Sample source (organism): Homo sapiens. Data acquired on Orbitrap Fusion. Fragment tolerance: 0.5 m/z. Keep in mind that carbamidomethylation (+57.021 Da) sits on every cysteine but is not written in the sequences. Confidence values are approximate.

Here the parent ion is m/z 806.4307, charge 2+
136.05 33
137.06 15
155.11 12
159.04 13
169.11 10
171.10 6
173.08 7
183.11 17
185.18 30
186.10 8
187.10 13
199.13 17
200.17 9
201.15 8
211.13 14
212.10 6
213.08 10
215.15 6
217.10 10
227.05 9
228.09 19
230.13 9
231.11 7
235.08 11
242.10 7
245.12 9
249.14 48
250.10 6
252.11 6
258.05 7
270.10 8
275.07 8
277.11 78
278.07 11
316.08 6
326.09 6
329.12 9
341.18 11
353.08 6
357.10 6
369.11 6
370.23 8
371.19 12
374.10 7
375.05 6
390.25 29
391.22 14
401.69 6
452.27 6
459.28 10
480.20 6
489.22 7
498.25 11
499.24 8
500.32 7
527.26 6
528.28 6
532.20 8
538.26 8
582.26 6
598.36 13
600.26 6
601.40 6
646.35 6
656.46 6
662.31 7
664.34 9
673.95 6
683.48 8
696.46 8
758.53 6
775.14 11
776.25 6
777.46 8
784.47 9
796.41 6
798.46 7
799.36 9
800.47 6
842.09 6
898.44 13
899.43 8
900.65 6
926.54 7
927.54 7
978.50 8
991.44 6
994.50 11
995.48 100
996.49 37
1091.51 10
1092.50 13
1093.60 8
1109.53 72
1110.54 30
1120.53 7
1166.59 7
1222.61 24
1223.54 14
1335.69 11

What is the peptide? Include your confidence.
LYLINPNGEVQWR(+10) (confident, 99%)

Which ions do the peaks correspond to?
136.05 (Imm-Y) | 159.04 (Imm-W) | 185.18 (y1) | 249.14 (a2) | 277.11 (b2) | 371.19 (y2) | 390.25 (b3) | 498.25 (y8++) | 499.24 (y3) | 598.36 (y4) | 600.26 (b5-NH3) | 696.46 (b6-H2O) | 784.47 (y6) | 898.44 (y7) | 899.43 (y7 isotope) | 978.50 (y8-NH3) | 995.48 (y8) | 996.49 (y8 isotope) | 1091.51 (y9-H2O) | 1092.50 (y9-NH3) | 1093.60 (y9-NH3 isotope) | 1109.53 (y9) | 1110.54 (y9 isotope) | 1222.61 (y10) | 1223.54 (y10 isotope) | 1335.69 (y11)

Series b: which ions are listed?
b2 and b3.

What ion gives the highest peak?
The signal at m/z 995.48 is annotated y8: the last 8 residues (PNGEVQWR), charge 1+.

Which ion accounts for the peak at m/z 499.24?
The annotation at m/z 499.24 is y3, which stands for the last 3 residues (QWR), charge 1+.

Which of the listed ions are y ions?
y1, y2, y3, y4, y6, y7, y8, y9, y10 and y11.